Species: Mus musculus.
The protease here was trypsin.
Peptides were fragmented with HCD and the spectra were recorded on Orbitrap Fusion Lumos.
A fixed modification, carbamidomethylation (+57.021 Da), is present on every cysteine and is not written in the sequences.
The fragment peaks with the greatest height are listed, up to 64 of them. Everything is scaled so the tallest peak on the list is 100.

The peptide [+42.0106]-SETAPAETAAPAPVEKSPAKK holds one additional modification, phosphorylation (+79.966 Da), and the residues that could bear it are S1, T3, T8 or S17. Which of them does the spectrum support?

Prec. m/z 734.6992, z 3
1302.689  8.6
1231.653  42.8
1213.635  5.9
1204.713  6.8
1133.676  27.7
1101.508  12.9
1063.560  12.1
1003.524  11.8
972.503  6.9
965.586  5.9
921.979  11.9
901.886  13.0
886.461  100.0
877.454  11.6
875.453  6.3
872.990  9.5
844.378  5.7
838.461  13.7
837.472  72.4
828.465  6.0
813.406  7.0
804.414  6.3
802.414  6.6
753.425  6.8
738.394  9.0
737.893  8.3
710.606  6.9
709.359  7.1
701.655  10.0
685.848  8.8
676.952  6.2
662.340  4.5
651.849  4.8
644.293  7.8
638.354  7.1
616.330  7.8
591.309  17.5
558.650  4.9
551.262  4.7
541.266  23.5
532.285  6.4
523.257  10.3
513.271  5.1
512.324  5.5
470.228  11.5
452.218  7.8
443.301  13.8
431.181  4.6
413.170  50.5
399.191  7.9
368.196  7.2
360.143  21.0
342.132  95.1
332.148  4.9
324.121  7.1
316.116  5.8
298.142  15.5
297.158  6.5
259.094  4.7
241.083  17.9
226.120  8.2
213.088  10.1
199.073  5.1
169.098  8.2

The modification is placed on S17, which gives [+42.0106]-SETAPAETAAPAPVEKS[+79.9663]PAKK. The evidence from y_6 at 738.394, y_9 at 1063.560 and y_11 at 1231.653 fits S17 and not T8. S17 fits b_3 at 360.143, y_17^2 at 886.461 and y_11 at 1231.653; the alternative, T3, fails to. b_3 at 360.143, y_17^2 at 886.461 and y_11 at 1231.653 can be matched with the modification on S17, but not with it on S1.

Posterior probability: 0.99
Ion assignments: 169.098 [int. AP] | 241.083 [b_2-H2O] | 259.094 [b_2] | 298.142 [int. PAE] | 332.148 [a_3] | 342.132 [b_3-H2O] | 360.143 [b_3] | 399.191 [int. ETAP] | 413.170 [b_4-H2O] | 431.181 [b_4] | 443.301 [y_4] | 470.228 [int. PAETA] | 512.324 [y_5-H3PO4] | 532.285 [y_9^2] | 541.266 [int. PAETAA] | 616.330 [y_11^2] | 651.849 [y_12^2] | 737.893 [y_14^2] | 738.394 [y_6] | 753.425 [y_15-H3PO4^2] | 802.414 [y_15^2] | 837.472 [y_17-H3PO4^2] | 872.990 [y_18-H3PO4^2] | 877.454 [y_17-H2O^2] | 886.461 [y_17^2] | 921.979 [y_18^2] | 965.586 [y_9-H3PO4] | 972.503 [y_19^2] | 1063.560 [y_9] | 1133.676 [y_11-H3PO4] | 1204.713 [y_12-H3PO4] | 1213.635 [y_11-H2O] | 1231.653 [y_11] | 1302.689 [y_12]